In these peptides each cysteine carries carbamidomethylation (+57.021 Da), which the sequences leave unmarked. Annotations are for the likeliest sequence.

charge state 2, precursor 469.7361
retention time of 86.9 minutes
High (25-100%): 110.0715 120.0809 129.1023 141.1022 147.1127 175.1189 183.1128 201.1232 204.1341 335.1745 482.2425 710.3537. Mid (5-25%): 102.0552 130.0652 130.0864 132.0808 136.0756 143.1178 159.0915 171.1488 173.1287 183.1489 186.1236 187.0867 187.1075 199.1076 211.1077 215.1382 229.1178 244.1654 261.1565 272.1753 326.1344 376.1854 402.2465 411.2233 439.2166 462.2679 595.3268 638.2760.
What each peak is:
imm(F) 120.0809
a2+ 201.1232
y2+ 204.1341
y1-H2O+ 129.1023
y4+ 482.2425
y3+ 335.1745
y6+ 710.3537
y1+ 147.1127
internal-DLF 376.1854
b2+ 229.1178
b2-H2O+ 211.1077
y1-NH3+ 130.0864
y5+ 595.3268
b3-H2O+ 326.1344
a1+ 102.0552
y2-H2O+ 186.1236
b4-H2O+ 439.2166
y2-NH3+ 187.1075
Peptide: EVDLFMGK (confidence 99%)
Calculated mass: 937.4579 Da | Mass error: -0.3 ppm | Matched intensity: 63% | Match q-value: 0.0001 | Source protein: Thromboxane-A synthase (Tbxas1, P36423) | Residues: 370-377 | Measured neutral mass: 937.458 Da

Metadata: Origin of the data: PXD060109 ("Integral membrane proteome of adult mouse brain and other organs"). The material is from Mus musculus. Conditions of this sample: genotype: wild type; material: lung; extract: integral membrane fraction (carbonate-extracted); time: adult. Protein cleavage by trypsin.